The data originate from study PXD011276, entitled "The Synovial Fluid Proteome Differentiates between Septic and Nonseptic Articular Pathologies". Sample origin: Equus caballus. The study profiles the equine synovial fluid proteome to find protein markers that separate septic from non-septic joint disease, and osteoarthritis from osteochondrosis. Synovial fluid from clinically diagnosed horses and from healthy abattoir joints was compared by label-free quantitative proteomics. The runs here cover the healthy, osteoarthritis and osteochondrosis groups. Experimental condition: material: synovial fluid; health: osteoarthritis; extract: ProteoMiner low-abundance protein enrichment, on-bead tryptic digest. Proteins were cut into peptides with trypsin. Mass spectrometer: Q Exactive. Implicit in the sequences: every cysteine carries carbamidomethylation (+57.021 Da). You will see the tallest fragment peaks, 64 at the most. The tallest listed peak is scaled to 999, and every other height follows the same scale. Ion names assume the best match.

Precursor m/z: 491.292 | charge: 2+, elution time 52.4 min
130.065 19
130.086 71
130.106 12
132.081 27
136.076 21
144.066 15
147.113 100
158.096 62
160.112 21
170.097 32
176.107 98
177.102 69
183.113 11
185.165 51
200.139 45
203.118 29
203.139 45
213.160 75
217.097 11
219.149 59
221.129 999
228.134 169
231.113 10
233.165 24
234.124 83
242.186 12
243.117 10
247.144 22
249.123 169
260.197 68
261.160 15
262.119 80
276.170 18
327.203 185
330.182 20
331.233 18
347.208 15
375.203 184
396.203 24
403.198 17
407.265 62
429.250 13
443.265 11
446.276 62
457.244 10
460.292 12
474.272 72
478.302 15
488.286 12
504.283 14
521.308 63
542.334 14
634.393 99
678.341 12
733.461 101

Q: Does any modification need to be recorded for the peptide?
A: No, none to report.

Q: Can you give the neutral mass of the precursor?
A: (m/z − 1.00728) × 2 = 980.569 Da.

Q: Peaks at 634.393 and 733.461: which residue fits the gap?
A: A gap of 99.068 fits valine (V), residue mass 99.068.

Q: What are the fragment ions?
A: 147.113 y1; 260.197 y2; 407.265 y3; 521.308 y4; 261.160 y4(2+); 634.393 y5; 733.461 y6; 249.123 b2; 130.086 y1-NH3; 242.186 y2-H2O; 504.283 y4-NH3; 231.113 b2-H2O; 330.182 b3-H2O; 443.265 b4-H2O; 221.129 a2; 185.165 int. VL-CO; 200.139 int. LN-CO; 213.160 int. VL; 219.149 int. FV-CO; 228.134 int. LN; 234.124 int. NF-CO; 247.144 int. FV; 262.119 int. NF; 327.203 int. VLN; 375.203 int. LNF; 474.272 int. FVLN; 488.286 int. LNFI

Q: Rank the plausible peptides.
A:
- TFVLNFIK [0.99]

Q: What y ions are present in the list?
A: y1, y2, y3, y4, y5 and y6.

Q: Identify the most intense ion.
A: The identity of the m/z 221.129 peak is a2: the first 2 residues (TF), charge 1+, minus CO.